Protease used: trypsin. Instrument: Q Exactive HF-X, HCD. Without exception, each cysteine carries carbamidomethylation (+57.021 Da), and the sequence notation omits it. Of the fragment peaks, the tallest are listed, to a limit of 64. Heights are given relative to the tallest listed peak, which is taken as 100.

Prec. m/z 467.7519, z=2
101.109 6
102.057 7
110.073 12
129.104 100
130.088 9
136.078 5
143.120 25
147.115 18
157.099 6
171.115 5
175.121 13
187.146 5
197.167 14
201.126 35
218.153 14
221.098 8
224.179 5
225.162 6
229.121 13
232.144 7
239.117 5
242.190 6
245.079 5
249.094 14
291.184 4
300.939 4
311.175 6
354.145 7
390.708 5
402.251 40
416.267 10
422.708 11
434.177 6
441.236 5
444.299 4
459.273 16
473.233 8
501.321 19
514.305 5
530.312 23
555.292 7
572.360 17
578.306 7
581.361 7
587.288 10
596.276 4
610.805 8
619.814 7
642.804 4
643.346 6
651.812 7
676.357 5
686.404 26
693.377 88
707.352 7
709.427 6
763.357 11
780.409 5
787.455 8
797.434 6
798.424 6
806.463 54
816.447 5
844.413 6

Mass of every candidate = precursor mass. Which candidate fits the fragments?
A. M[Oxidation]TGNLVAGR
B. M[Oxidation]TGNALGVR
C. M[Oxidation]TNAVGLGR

C, peptide M[Oxidation]TNAVGLGR.

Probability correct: 0.90
Peak annotations: y4 = 402.251, y7 = 686.404, y5 = 501.321, y6 = 572.360, b2 = 249.094, y1 = 175.121, a2 = 221.098, y8 = 787.455, y2 = 232.144, b4 = 434.177
Likely interfering peptide: KLYNGALR/2 at m/z 467.78, with b2 = 242.190, y4 = 416.267, y5 = 530.312, y6 = 693.377, y7 = 806.463